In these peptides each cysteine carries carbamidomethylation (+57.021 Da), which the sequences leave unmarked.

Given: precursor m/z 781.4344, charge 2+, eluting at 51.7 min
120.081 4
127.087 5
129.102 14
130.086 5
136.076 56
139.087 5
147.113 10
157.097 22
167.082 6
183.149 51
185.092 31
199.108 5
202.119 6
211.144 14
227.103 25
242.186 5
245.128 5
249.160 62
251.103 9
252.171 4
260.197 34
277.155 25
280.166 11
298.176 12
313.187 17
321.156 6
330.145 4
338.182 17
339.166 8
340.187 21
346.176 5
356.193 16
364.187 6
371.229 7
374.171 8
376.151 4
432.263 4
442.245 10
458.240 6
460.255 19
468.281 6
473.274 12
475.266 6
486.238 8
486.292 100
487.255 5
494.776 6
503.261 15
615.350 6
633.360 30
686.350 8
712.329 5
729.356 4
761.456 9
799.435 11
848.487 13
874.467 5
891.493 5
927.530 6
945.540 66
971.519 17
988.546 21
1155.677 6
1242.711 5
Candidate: (+43.01)-IYSPIPSKFPELK
Match confidence: 80%
Observed mass: 1560.854 Da
What each peak is: y1 = 147.113, y2 = 260.197, y4 = 486.292, y5 = 633.360, y6 = 761.456, y7 = 848.487, y8 = 945.540, y8++ = 473.274, y10 = 1155.677, y11 = 1242.711, b1 = 157.097, y1-NH3 = 130.086, y2-H2O = 242.186, y3-H2O = 371.229, y4-H2O = 468.281, y5-H2O = 615.350, y8-H2O = 927.530, b4-H2O = 486.238, a1 = 129.102, internal-SP-H2O = 167.082, internal-PI-CO = 183.149, internal-SP = 185.092, internal-PE-CO = 199.108, internal-PI = 211.144, internal-PE = 227.103, internal-FP = 245.128, internal-YS = 251.103, internal-SPI-H2O = 280.166, internal-SPI = 298.176, internal-PSK = 313.187, internal-PEL = 340.187, internal-FPE = 374.171, internal-PSKF = 460.255, internal-FPEL = 487.255, internal-PSKFPE = 686.350, immonium F = 120.081, immonium Y = 136.076

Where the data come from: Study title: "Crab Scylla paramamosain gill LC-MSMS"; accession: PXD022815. organism=Scylla paramamosain. Digestion was done with trypsin. Data were collected with HCD fragmentation on Orbitrap Fusion Lumos.